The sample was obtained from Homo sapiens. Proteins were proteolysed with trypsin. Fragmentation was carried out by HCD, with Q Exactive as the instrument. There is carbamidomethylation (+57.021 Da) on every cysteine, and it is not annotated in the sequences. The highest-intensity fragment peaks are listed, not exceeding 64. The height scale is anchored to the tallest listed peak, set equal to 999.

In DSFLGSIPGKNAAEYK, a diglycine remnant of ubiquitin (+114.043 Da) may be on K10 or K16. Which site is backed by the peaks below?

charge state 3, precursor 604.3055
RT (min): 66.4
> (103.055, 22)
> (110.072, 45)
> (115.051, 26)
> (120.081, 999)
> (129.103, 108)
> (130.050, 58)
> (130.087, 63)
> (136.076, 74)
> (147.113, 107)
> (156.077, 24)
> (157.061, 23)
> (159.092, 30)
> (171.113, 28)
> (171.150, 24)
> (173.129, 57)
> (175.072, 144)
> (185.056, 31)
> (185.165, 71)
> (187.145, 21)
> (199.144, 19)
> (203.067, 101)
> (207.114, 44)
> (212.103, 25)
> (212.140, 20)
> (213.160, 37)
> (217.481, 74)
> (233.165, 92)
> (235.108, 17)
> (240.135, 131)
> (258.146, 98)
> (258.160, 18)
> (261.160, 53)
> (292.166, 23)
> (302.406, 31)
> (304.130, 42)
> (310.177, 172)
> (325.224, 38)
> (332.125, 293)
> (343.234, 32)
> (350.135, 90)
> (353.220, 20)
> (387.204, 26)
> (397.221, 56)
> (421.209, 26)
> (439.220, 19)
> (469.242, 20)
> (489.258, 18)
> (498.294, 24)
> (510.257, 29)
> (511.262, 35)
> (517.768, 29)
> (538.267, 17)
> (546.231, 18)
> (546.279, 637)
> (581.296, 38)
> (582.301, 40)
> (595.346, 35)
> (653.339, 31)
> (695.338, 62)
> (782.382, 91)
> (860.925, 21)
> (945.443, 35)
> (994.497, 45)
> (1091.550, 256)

Putting the modification on K10 matches y1 at 147.113, y2 at 310.177 and y5 at 581.296; putting it on K16 does not. The modification is placed on K10, which gives DSFLGSIPGK[GG]NAAEYK.

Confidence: 0.99
Ion assignments: F immonium 120.081 | y9^2+ 546.279 | b3-18 332.125 | y9 1091.550 | y2 310.177 | a2 175.072 | internal-LGS-18 240.135 | y1-18 129.103 | y1 147.113 | b2 203.067 | internal-LGS 258.146 | internal-FL-28 233.165 | b3 350.135 | Y immonium 136.076 | y1-17 130.087 | y6 695.338 | internal-PGK[GG] 397.221 | internal-FL 261.160 | y8 994.497 | internal-SF-28 207.114 | internal-PGK[GG]NA 582.301 | y5 581.296 | internal-PGK[GG]N 511.262 | internal-PGK[GG]NAA 653.339 | b2-18 185.056 | y4 510.257 | internal-LG 171.113 | y3-18 421.209 | y2-18 292.166 | y7^2+ 469.242 | y3 439.220 | internal-SF 235.108